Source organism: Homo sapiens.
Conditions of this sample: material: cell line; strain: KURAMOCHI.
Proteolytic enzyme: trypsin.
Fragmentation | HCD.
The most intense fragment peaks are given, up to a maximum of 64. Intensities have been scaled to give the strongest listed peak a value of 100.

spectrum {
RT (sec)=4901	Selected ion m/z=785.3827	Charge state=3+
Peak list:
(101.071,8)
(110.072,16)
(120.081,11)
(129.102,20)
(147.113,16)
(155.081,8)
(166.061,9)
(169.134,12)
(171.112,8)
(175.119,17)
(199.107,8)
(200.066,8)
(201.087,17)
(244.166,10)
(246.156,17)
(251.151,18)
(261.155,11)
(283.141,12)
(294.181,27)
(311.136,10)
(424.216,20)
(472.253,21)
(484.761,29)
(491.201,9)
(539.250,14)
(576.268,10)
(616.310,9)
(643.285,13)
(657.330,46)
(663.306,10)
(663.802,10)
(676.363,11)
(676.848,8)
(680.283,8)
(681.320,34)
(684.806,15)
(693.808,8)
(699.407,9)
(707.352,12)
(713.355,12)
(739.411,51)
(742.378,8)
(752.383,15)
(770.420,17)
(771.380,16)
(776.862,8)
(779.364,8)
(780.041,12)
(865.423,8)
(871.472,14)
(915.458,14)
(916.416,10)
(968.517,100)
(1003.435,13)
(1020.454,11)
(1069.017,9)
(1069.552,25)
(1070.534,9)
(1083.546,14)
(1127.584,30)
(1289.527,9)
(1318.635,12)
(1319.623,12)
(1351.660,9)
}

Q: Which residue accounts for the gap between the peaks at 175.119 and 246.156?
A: It works out to 71.037, which fits alanine (A) (residue mass 71.037).

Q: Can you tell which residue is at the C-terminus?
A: Arginine, written R.

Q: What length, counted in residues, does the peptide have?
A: 22 residues.

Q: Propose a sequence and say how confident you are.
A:
1. (+43.01)-SSPVNNHHSPGQTPTLGQPEAR [firm]

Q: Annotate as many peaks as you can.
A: 101.071 = imm(Q), 110.072 = imm(H), 175.119 = y1, 200.066 = b2-H2O, 246.156 = y2, 283.141 = internal-PGQ, 472.253 = y4, 484.761 = y9²⁺, 643.285 = b12²⁺, 657.330 = y6, 676.363 = y13²⁺, 684.806 = b13-H2O²⁺, 693.808 = b13²⁺, 770.420 = y7, 779.364 = parent-H2O³⁺, 871.472 = y8, 916.416 = b8, 968.517 = y9, 1003.435 = b9, 1069.017 = y20²⁺, 1069.552 = y10